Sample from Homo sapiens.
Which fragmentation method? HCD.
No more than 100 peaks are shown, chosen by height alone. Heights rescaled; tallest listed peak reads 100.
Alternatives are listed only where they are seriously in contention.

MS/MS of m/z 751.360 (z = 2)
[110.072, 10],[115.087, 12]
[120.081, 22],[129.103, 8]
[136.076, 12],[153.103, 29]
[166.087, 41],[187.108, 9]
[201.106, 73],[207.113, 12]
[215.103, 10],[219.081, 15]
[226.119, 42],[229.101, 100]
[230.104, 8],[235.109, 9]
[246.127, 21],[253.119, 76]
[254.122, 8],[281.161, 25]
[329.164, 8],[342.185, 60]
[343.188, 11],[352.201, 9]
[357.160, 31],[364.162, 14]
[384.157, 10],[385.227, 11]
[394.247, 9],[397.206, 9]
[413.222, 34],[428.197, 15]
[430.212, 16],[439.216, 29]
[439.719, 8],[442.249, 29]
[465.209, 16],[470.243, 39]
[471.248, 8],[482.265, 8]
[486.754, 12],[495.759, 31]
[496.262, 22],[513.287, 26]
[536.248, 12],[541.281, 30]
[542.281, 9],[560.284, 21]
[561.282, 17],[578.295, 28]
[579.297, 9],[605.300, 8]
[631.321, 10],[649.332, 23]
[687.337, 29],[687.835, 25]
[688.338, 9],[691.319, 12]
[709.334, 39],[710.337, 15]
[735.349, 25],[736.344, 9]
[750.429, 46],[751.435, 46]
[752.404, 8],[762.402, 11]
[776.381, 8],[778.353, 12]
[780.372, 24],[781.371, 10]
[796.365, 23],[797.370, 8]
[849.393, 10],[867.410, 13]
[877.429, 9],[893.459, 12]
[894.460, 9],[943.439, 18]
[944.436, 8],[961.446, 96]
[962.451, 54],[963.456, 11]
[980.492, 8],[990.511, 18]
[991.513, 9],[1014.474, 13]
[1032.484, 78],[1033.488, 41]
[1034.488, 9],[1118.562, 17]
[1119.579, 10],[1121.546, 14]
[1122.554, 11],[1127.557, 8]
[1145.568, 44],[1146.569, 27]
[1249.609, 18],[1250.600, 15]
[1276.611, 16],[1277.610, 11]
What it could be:
1. GAPMLAPEHTLMSF: almost certain
Modified residues: none | Calculated mass: 1500.7105 Da | Share of listed intensity explained: 56% | Protein: Glycerophosphodiester phosphodiesterase domain-containing protein 5 (GDPD5, Q8WTR4) | Residues: 235-248 | Organism: Homo sapiens | Measured neutral mass: 1500.705 Da
Assigned peaks: 166.087 y1, 253.119 y2, 384.157 y3, 735.349 y6, 961.446 y8, 1032.484 y9, 1145.568 y10, 1276.611 y11, 687.337 y12^2, 226.119 b3, 357.160 b4, 470.243 b5, 541.281 b6, 1118.562 b11, 1249.609 b12, 235.109 y2-H2O, 943.439 y8-H2O, 1014.474 y9-H2O, 1127.557 y10-H2O, 329.164 a4, 442.249 a5, 513.287 a6, 342.185 int. PML, 352.201 int. HTL, 364.162 int. PEH, 413.222 int. APML, 465.209 int. PEHT, 578.295 int. PEHTL, 709.334 int. PEHTLM, 110.072 imm. H, 120.081 imm. F, 254.122 y2 13C, 343.188 int. PML 13C, 471.248 b5 13C, 542.281 b6 13C, 579.297 int. PEHTL 13C, 687.835 y12^2 13C, 688.338 y12^2 13C2, 710.337 int. PEHTLM 13C, 944.436 y8-H2O 13C, 962.451 y8 13C, 963.456 y8 13C2, 1033.488 y9 13C, 1034.488 y9 13C2, 1146.569 y10 13C, 1277.610 y11 13C